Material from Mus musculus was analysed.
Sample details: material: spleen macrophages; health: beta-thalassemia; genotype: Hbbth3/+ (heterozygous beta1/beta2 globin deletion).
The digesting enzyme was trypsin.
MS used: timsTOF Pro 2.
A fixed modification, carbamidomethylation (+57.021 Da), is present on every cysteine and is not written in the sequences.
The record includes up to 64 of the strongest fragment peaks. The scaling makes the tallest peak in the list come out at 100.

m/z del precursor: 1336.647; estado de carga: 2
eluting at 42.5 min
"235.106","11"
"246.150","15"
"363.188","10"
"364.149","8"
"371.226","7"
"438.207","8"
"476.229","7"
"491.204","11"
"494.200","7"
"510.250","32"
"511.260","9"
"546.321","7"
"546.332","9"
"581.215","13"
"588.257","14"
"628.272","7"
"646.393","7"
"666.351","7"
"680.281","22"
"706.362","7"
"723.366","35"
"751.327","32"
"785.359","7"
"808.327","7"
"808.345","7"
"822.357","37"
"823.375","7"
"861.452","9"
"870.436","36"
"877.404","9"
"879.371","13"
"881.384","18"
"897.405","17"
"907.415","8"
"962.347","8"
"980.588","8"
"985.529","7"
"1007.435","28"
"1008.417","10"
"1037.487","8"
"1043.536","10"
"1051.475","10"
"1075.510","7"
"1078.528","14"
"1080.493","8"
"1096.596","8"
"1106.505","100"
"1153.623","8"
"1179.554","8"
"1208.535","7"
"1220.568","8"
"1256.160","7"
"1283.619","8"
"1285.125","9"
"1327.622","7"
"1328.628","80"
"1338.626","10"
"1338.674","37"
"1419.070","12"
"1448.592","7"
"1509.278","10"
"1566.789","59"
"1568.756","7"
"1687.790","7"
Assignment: AYWCVAAGQVPDNSGLLFGGVFTDK, probability 0.99
PTMs: only the fixed ones
Chemical formula: C122H178N30O36S
Matched intensity: 48%
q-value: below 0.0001
Neutral mass: 2671.279 Da
Residues whose order the peaks leave open: A1-Y2, W3-C4, P11-S14, G20-V21, T23-K25
What each peak is: 235.106 b_2, 363.188 y_3, 364.149 int(FTD), 371.226 int(SGLL), 510.250 y_4, 581.215 b_4, 666.351 y_6, 680.281 b_5, 723.366 y_7, 751.327 b_6, 822.357 b_7, 870.436 y_8, 879.371 b_8, 1007.435 b_9, 1096.596 y_10, 1106.505 b_10, 1153.623 y_11, 1327.622 prec-H2O²⁺, 1566.789 y_15